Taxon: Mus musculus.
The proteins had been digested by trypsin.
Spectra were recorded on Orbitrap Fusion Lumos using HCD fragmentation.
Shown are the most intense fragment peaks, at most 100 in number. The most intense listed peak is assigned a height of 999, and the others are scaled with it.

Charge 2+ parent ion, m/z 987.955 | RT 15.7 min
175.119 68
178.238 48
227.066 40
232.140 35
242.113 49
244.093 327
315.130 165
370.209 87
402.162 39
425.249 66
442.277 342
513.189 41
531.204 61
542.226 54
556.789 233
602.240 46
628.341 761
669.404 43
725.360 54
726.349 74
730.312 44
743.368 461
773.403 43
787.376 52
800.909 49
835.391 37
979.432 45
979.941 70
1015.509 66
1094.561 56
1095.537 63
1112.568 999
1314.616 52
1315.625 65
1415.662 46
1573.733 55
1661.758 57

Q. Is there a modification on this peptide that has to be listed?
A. Yes, it is modified: deamidation on N14.

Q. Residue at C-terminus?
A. That is arginine (R).

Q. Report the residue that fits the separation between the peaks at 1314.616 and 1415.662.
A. Observed 101.046, residue mass 101.048, matched to threonine (T).

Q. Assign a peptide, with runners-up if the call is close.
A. DQASGTTSDPGSKN[Deamidated]GEPLGR (prob. 0.99)

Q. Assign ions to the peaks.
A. 175.119 (y1+), 227.066 (b2-NH3+), 232.140 (y2+), 242.113 (int(PGS)), 244.093 (b2+), 315.130 (b3+), 370.209 (int(PGSK)), 402.162 (b4+), 425.249 (y4-NH3+), 442.277 (y4+), 542.226 (b6-H2O+), 556.789 (y11++), 628.341 (y6+), 725.360 (y7-H2O+), 726.349 (y7-NH3+), 743.368 (y7+), 787.376 (y16++), 979.432 (parent-NH3++), 979.941 (parent-NH3++ iso1), 1015.509 (y10+), 1094.561 (y11-H2O+), 1095.537 (y11-NH3+), 1112.568 (y11+), 1314.616 (y13+), 1315.625 (y13+ iso1), 1415.662 (y14+), 1573.733 (y16+)

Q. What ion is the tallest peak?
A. m/z 1112.568 = y11+; the last 11 residues (PGSKNGEPLGR), charge 1+.

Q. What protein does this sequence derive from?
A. Membrane-associated phosphatidylinositol transfer protein 2 (Pitpnm2, Q6ZPQ6), residues 276 to 295.